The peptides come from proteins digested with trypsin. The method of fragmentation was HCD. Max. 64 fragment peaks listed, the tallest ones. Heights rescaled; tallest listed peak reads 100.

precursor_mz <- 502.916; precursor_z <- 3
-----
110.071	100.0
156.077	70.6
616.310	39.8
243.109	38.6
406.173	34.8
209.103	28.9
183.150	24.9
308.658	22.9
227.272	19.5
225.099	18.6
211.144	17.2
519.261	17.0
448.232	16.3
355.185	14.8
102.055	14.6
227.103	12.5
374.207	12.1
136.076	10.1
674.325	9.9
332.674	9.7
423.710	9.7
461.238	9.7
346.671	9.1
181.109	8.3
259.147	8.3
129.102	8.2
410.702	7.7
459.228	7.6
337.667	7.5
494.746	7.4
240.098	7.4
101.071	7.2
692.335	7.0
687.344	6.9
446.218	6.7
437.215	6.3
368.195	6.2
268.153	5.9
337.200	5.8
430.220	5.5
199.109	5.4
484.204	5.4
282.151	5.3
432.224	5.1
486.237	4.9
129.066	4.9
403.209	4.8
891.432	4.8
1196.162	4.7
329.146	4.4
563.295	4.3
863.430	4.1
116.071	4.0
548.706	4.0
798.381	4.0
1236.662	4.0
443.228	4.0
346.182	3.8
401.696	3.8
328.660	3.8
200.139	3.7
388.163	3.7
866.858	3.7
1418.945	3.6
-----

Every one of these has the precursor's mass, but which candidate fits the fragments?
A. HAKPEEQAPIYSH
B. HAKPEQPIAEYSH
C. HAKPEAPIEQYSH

A, that is, HAKPEEQAPIYSH.

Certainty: high, 99%
Marked peaks:
  110.071 imm. H
  156.077 y1
  616.310 y5
  243.109 y2
  406.173 y3
  209.103 b2
  183.150 int. PI-CO
  308.658 y5^2
  225.099 y2-H2O
  211.144 int. PI
  519.261 y4
  102.055 imm. E
  227.103 int. PE
  374.207 int. PIY
  136.076 imm. Y
  674.325 b6-H2O
  461.238 int. PIYS
  346.671 b6^2
  181.109 a2
  410.702 b7^2
  337.667 b6-H2O^2
  494.746 b9^2
  101.071 imm. Q
  692.335 b6
  687.344 y6
  446.218 b8^2
  437.215 b8-H2O^2
  337.200 b3
  199.109 int. PE-CO
  484.204 int. PEEQ
  282.151 b5^2
  486.237 b9-NH3^2
  891.432 b8
  329.146 int. EQA
  563.295 b5
  798.381 y7-NH3
  401.696 b7-H2O^2
  200.139 int. AK
  388.163 y3-H2O